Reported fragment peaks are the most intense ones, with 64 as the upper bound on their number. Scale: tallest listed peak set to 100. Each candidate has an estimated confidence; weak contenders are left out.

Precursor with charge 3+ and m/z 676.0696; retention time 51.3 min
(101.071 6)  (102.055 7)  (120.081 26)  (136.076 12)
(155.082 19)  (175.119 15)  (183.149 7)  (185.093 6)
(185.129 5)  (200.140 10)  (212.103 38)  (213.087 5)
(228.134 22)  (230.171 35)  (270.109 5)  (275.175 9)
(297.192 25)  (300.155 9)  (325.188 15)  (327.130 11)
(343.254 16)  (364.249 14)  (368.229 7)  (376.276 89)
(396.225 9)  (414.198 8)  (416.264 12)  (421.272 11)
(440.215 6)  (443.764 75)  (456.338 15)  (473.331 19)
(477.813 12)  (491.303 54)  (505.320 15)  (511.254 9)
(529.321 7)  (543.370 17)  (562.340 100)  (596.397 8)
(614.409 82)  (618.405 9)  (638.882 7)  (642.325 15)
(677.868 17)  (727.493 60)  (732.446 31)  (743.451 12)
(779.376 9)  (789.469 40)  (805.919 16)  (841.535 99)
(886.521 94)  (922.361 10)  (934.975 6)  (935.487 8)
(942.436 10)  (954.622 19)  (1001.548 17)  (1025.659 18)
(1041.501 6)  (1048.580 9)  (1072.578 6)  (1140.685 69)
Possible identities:
1. (+229.16)-LLSAINLADPGGLADK(+229.16) 99%
Precursor error: -0.3 ppm; Share of listed intensity explained: 76%; Cleavages seen: 14 of 15; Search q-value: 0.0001; Source protein: Autophagy related 2A (Atg2a, A0A8I6A310); Measured neutral mass: 2025.187 Da; Residues the ladder does not order: G12-L13
Matched peaks: {"y1": 376.276, "y2": 491.303, "y3": 562.340, "y5": 732.446, "y6": 789.469, "y7": 886.521, "y7(2+)": 443.764, "y8": 1001.548, "y9": 1072.578, "b1": 343.254, "b2": 456.338, "b3": 543.370, "b4": 614.409, "b5": 727.493, "b6": 841.535, "b7": 954.622, "b8": 1025.659, "b9": 1140.685, "b4-H2O": 596.397, "internal PG": 155.082, "internal DP-CO": 185.093, "internal AI": 185.129, "internal IN-CO": 200.140, "internal PGG": 212.103, "internal DP": 213.087, "internal IN": 228.134, "internal DPG": 270.109, "internal LAD": 300.155, "internal PGGL": 325.188, "internal DPGG": 327.130, "internal PGGLA": 396.225, "internal NLAD": 414.198, "internal PGGLAD": 511.254, "intact tag": 230.171}

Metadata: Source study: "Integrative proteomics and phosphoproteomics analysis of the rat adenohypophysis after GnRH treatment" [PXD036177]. The sample was obtained from Rattus norvegicus. Sample details: material: adenohypophysis; multiplexed conditions: negative control and GnRH (gonadorelin) treated. Cleavage enzyme: trypsin. The mass spectrometer used was Q Exactive HF, with HCD as the fragmentation method.